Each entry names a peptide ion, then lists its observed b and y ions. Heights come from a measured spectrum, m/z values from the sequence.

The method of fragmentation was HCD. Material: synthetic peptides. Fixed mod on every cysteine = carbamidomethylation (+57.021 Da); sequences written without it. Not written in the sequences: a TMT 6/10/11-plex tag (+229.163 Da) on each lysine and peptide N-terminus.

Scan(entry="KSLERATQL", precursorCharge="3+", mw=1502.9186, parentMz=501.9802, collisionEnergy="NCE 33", x=[458.797, 132.102, 294.218, 394.276, 337.734, 917.505, 686.919, 588.346, 717.389, 260.160, 830.473, 536.848, 361.208], h=[1.00, 0.79, 0.74, 0.55, 0.34, 0.34, 0.30, 0.23, 0.23, 0.19, 0.13, 0.11, 0.06], ion=["b4^2+", "y1", "b1^2+", "b3^2+", "b2^2+", "y8", "b8^2+", "y5", "y6", "y2", "y7", "b5^2+", "y3"])

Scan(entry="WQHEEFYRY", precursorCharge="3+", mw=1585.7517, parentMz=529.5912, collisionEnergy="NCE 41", x=[544.308, 416.250, 906.399, 777.357, 648.314, 341.187, 182.081, 338.182, 405.708, 681.367, 501.246, 470.230, 1043.458], h=[1.00, 0.56, 0.34, 0.33, 0.27, 0.14, 0.12, 0.12, 0.12, 0.11, 0.10, 0.09, 0.07], ion=["b2", "b1", "y6", "y5", "y4", "b3^2+", "y1", "y2", "b4^2+", "b3", "y3", "b5^2+", "y7"])

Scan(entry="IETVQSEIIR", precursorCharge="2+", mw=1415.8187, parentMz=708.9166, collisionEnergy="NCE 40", x=[175.119, 343.254, 573.345, 288.203, 672.413, 472.297, 401.287, 800.472, 1016.546, 1074.579, 530.330, 617.362, 887.504, 945.536], h=[1.00, 0.24, 0.22, 0.19, 0.18, 0.16, 0.14, 0.11, 0.10, 0.10, 0.05, 0.05, 0.04, 0.04], ion=["y1", "b1", "b3", "y2", "b4", "b2", "y3", "b5", "b7", "y9", "y4", "y5", "b6", "y8"])

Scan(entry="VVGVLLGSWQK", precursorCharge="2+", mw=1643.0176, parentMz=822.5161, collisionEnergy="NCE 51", x=[485.328, 329.239, 584.397, 428.307, 376.276, 697.481, 504.334, 690.414, 810.565, 834.467, 777.446, 867.586, 947.551], h=[1.00, 0.93, 0.45, 0.41, 0.20, 0.16, 0.13, 0.04, 0.03, 0.03, 0.02, 0.02, 0.01], ion=["b3", "b1", "b4", "b2", "y1", "b5", "y2", "y3", "b6", "y5", "y4", "b7", "y6"])

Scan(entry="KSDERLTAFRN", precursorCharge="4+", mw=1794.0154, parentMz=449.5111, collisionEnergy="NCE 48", x=[395.247, 459.768, 507.267, 608.315, 133.061, 358.882, 503.775, 436.230, 721.399, 294.218, 337.734, 430.259, 439.254, 289.162, 789.487, 453.938, 918.530, 396.576], h=[1.00, 0.21, 0.16, 0.14, 0.10, 0.10, 0.10, 0.08, 0.08, 0.07, 0.07, 0.05, 0.05, 0.04, 0.03, 0.02, 0.02, 0.01], ion=["b3^2+", "b4^2+", "y4", "y5", "y1", "b5^3+", "y8^2+", "y3", "y6", "b1^2+", "b2^2+", "b7^3+", "y7^2+", "y2", "b3", "b8^3+", "b4", "b6^3+"])

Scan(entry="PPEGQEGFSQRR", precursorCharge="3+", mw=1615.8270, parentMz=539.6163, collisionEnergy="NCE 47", x=[175.119, 553.318, 610.340, 327.223, 375.704, 738.398, 532.765, 645.813, 750.401, 273.659, 867.441, 924.462, 1290.619, 347.193, 546.311, 331.220, 440.225, 597.286, 424.276, 459.279, 693.379, 879.443, 1064.523, 1071.531, 1286.621], h=[1.00, 0.61, 0.42, 0.34, 0.30, 0.22, 0.19, 0.16, 0.08, 0.05, 0.05, 0.05, 0.05, 0.04, 0.04, 0.03, 0.03, 0.03, 0.02, 0.02, 0.02, 0.02, 0.02, 0.01, 0.01], ion=["y1", "b3", "b4", "b1", "y6^2+", "b5", "y9^2+", "y11^2+", "y6", "y4^2+", "b6", "b7", "y11", "y5^2+", "y4", "y2", "y7^2+", "y10^2+", "b2", "y3", "y5", "y7", "y9", "b8", "b10"])

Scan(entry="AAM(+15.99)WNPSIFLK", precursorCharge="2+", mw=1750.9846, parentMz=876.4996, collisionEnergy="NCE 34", x=[933.597, 376.276, 372.244, 636.428, 301.207, 489.360, 819.402, 519.280, 1047.640, 749.512, 705.359, 1233.719, 1116.571, 1003.487, 1263.639, 1376.723, 467.302], h=[1.00, 0.98, 0.65, 0.63, 0.59, 0.43, 0.41, 0.30, 0.24, 0.15, 0.13, 0.13, 0.09, 0.07, 0.07, 0.04, 0.02], ion=["y6", "y1", "b2", "y3", "b1", "y2", "b5", "b3", "y7", "y4", "b4", "y8", "b8", "b7", "b9", "b10", "y6^2+"])

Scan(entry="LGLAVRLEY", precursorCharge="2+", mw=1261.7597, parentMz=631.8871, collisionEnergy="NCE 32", x=[541.350, 920.520, 584.397, 420.287, 343.254, 683.465, 513.360, 750.414, 400.276, 182.081, 476.829, 863.499, 580.309, 679.377, 311.124, 424.208], h=[1.00, 0.76, 0.61, 0.51, 0.38, 0.28, 0.21, 0.16, 0.10, 0.09, 0.09, 0.09, 0.07, 0.07, 0.04, 0.03], ion=["b8^2+", "y8", "b4", "b6^2+", "b1", "b5", "b3", "y6", "b2", "y1", "b7^2+", "y7", "y4", "y5", "y2", "y3"])

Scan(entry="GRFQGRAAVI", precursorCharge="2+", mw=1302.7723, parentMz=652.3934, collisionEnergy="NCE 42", x=[466.275, 586.846, 537.312, 861.494, 231.170, 443.293, 775.441, 501.793, 132.102, 586.367, 714.426, 287.192, 590.361, 718.420, 388.224, 509.301], h=[1.00, 0.86, 0.62, 0.57, 0.48, 0.38, 0.38, 0.33, 0.29, 0.24, 0.24, 0.19, 0.19, 0.14, 0.10, 0.10], ion=["b6^2+", "b9^2+", "b8^2+", "y8", "y2", "b2", "b5", "b7^2+", "y1", "y6", "y7", "b1", "b3", "b4", "b5^2+", "y9^2+"])